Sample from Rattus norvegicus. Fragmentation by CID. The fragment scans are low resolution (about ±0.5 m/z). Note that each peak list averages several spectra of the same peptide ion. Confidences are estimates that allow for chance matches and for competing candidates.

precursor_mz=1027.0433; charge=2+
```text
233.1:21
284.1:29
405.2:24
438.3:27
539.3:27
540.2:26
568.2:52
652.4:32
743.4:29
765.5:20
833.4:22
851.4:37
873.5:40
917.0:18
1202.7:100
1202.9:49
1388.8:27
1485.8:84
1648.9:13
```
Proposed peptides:
  YGSPYPWPLNLILTYQK [99%]
Order not fixed by the main ion series: Y1-G2, P8-L11, Y15-K17
Annotated peaks:
438.3,y3+ +YQK
539.3,y4+ +T
652.4,y5+ +L
765.5,y6+ +I
1202.7,y10+
1388.8,y11+ +W
1485.8,y12+ +P
743.4,y12++
1648.9,y13+ +Y
873.5,y14++ +P
917.0,y15++ +S
405.2,b4+
568.2,b5+ +Y
851.4,b7+ +PW
833.4,b7-H2O+